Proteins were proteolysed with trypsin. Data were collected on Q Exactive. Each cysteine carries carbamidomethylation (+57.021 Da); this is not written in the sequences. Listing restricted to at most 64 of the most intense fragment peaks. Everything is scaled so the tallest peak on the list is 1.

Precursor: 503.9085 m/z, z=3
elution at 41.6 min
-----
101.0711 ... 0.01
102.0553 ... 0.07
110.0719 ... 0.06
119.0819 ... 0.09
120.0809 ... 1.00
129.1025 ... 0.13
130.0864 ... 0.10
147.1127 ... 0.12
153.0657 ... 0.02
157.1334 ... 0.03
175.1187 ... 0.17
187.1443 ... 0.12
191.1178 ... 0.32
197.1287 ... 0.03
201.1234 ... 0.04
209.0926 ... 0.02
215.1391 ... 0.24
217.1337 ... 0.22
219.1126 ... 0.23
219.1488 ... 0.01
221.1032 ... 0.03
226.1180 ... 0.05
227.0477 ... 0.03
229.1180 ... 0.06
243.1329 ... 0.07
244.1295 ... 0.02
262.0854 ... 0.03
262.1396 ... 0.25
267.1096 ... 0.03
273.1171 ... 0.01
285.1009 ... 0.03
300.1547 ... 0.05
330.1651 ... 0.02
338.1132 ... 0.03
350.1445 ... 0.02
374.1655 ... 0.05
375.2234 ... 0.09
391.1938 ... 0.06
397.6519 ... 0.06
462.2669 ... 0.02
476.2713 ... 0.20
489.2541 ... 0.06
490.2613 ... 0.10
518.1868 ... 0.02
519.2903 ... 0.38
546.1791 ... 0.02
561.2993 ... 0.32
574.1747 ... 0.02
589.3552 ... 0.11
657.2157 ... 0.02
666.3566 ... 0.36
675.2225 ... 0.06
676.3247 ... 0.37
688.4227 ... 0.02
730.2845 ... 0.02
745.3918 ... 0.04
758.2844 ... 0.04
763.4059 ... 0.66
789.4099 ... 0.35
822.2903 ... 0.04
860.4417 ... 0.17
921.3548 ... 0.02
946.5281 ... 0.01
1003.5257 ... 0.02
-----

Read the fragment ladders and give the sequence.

The precursor is at m/z 503.9085, its charge is 3+, and its neutral mass is 1508.704 Da.

Stepping through the y ions from the C-terminus, beginning from water plus a proton (19.018):
y1 147.1127: +128.0949 = K
y2 262.1396: +115.0269 = D
y3 375.2234: +113.0838 = L/I
y4 476.2713: +101.0479 = T
y5 589.3552: +113.0839 = L/I
y6 688.4227: +99.0675 = V
Last y -> MH+ (whole peptide): 821.29 = an unassigned stretch

The b series is read from the N-terminus and starts from a proton (1.007):
b2 262.0854: +261.0781 = perhaps C(+57.02) + T, or M(+15.99) + N (order unknown)
b4 546.1791: +284.0937 = perhaps H + M(+15.99) (order unknown)
b5 675.2225: +129.0434 = E
b6 822.2903: +147.0678 = F
b7 921.3548: +99.0645 = V

These steps get as far as [261.0781][284.0937]EFVLTLDK, leaving the gaps open. Any L could be I.

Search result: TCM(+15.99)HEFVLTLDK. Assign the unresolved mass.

261.0781 = TC(+57.02) (calculated 261.078)
284.0937 = M(+15.99)H (calculated 284.094)
Whole peptide: calculated 1508.700 Da, measured 1508.704.

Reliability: near certain
Fragment annotation: Imm-E at 102.0553; Imm-H at 110.0719; Imm-F at 120.0809; y1-H2O at 129.1025; y1-NH3 at 130.0864; y1 at 147.1127; y2-H2O at 244.1295; b2 at 262.0854; y2 at 262.1396; int(TLD) at 330.1651; b5++ at 338.1132; y3 at 375.2234; y4 at 476.2713; a4 at 518.1868; b4 at 546.1791; int(CM(+15.99)HE) at 574.1747; y5 at 589.3552; b5-H2O at 657.2157; b5 at 675.2225; y6 at 688.4227; b6 at 822.2903; b7 at 921.3548; y8-H2O at 946.5281
Looks chimeric with: FALDAVTDR/2 at m/z 504.26, with y1 at 175.1187; b2 at 219.1126; y3 at 391.1938; y4 at 490.2613; y5 at 561.2993; y6 at 676.3247; y7 at 789.4099; y8 at 860.4417